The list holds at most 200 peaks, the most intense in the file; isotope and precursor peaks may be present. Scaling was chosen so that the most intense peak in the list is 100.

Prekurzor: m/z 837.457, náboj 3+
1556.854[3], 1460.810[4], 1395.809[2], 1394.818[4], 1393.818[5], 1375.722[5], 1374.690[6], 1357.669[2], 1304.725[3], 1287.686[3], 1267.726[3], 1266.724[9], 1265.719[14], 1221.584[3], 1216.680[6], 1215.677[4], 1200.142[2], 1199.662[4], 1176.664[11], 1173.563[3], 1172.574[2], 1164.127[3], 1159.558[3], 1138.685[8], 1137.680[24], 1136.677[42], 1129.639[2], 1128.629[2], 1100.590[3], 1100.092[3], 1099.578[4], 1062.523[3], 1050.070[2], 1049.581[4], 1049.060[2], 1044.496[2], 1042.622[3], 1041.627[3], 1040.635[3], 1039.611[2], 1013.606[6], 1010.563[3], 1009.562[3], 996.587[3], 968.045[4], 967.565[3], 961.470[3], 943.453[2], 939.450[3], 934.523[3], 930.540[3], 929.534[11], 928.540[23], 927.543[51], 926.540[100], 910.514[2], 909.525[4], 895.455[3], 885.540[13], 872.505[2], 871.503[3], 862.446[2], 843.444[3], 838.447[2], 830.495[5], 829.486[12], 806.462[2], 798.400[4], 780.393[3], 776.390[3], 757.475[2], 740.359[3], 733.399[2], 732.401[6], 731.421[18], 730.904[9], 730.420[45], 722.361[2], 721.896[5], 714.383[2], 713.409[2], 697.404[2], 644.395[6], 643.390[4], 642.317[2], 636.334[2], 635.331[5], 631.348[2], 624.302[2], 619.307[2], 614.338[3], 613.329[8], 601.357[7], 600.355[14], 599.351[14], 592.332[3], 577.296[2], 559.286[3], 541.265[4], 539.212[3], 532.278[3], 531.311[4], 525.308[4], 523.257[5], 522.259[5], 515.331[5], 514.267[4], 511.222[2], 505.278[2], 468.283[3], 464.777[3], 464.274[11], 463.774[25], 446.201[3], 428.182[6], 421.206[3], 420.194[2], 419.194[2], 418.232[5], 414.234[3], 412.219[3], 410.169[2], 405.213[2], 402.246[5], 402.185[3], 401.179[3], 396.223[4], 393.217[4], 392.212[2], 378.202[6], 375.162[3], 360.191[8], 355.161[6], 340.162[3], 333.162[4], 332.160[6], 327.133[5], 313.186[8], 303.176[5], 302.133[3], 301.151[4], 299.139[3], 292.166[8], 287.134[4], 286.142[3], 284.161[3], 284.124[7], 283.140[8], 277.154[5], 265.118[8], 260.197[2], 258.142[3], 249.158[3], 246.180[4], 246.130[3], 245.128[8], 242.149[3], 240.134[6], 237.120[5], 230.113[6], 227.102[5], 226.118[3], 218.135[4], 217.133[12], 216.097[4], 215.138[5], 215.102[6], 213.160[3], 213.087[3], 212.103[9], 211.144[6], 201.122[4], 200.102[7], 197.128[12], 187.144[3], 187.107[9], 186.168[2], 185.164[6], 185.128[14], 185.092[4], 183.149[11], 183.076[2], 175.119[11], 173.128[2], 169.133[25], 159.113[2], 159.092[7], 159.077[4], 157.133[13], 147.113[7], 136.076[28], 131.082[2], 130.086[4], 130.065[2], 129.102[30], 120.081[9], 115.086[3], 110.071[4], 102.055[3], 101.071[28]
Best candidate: IAQTYYLTYKEPIPVSQLVQR, near certain
Theoretical neutral mass: 2509.3581 Da
Intensity explained: 59%
Bond coverage: 16 of 20
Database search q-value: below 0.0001
Observed mass: 2509.349 Da
Order taken from the database: I1-A2, L7-Y9, P12-I13
Peak identities: 101.071 = Q immonium | 102.055 = E immonium | 136.076 = Y immonium | 157.133 = a2 | 159.113 = int VS-28 | 169.133 = int PV-28 | 175.119 = y1 | 183.149 = int PI-28 | 185.128 = b2 | 185.164 = int LV-28 | 187.107 = int VS | 187.144 = int LT-28 | 197.128 = int PV | 200.102 = int AQ | 211.144 = int PI | 212.103 = int QT-18 | 213.160 = int LV | 215.138 = int LT | 216.097 = int SQ | 227.102 = int EP | 230.113 = int QT | 240.134 = int KE-18 | 242.149 = int QL | 249.158 = int YL-28 | 258.142 = int KE | 265.118 = int TY | 277.154 = int YL | 283.140 = int AQT-18 | 284.161 = int PVS | 292.166 = int YK | 299.139 = int YY-28 | 301.151 = int AQT | 303.176 = y2 | 313.186 = b3 | 327.133 = int YY | 360.191 = int YLT-18 | 378.202 = int YLT | 396.223 = b4-18 | 402.246 = y3 | 410.169 = int TYY-18 | 412.219 = int PVSQ | 414.234 = b4 | 421.206 = int YKE | 428.182 = int TYY | 463.774 = y8(2+) | 464.274 = y8(2+) M+1 | 464.777 = y8(2+) M+2 | 468.283 = int KEPI | 515.331 = y4 | 522.259 = int TYKE | 541.265 = int TYYL | 559.286 = b5-18 | 577.296 = b5 | 643.390 = y5 | 697.404 = y12(2+) | 730.420 = y6 | 731.421 = y6 M+1 | 733.399 = y18(3+) | 740.359 = b6 | 829.486 = y7 | 830.495 = y7 M+1 | 926.540 = y8 | 927.543 = y8 M+1 | 928.540 = y8 M+2 | 1136.677 = y10 | 1137.680 = y10 M+1 | 1138.685 = y10 M+2 | 1265.719 = y11 | 1266.724 = y11 M+1 | 1267.726 = y11 M+2 | 1357.669 = b11-17 | 1374.690 = b11 | 1393.818 = y12 | 1394.818 = y12 M+1

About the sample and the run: Source organism: Drosophila melanogaster. Enzymatic digestion was performed using trypsin. Spectra from Q Exactive, fragmentation method HCD.